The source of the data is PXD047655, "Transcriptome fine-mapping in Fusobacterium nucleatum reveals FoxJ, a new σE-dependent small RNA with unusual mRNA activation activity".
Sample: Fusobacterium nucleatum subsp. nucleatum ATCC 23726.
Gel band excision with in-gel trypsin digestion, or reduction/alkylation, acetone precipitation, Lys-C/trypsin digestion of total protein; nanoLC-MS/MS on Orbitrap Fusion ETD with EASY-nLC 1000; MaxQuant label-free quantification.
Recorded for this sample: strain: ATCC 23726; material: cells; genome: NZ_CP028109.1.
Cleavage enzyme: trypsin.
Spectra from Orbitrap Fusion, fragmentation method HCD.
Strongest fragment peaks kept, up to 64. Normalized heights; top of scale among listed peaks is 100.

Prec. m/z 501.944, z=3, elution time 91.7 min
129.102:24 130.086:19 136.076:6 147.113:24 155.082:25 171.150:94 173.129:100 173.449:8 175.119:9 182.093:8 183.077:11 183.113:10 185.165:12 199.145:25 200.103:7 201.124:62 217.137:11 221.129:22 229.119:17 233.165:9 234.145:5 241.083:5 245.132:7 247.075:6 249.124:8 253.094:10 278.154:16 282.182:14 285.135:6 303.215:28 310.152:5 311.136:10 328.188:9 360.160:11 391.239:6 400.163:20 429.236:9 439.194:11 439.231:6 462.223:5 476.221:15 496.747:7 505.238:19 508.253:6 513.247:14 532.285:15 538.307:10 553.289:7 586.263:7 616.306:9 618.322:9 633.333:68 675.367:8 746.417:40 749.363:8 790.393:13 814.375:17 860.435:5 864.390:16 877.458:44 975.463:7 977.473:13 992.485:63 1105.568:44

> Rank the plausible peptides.
VVTVIDMITNDRK, confident

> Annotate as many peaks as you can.
129.102 y1-H2O
130.086 y1-NH3
147.113 y1
171.150 a2
173.129 VT-CO internal
183.113 VT-H2O internal
199.145 b2
201.124 VT internal
217.137 MI-CO internal
229.119 ID internal
245.132 MI internal
247.075 DM internal
282.182 b3-H2O
303.215 y2
328.188 VID internal
360.160 IDM internal
429.236 TVID internal
439.231 y7^2+
496.747 y8^2+
532.285 y4
553.289 y9^2+
616.306 y5-NH3
633.333 y5
746.417 y6
860.435 y7-NH3
877.458 y7
975.463 y8-NH3
992.485 y8
1105.568 y9
Another precursor seems to contribute: QAQEFIDHFIMK, 3+, precursor 502.92. Ions: b2 200.103, y2 278.154, y3 391.239, y4 538.307, y5 675.367, y6 790.393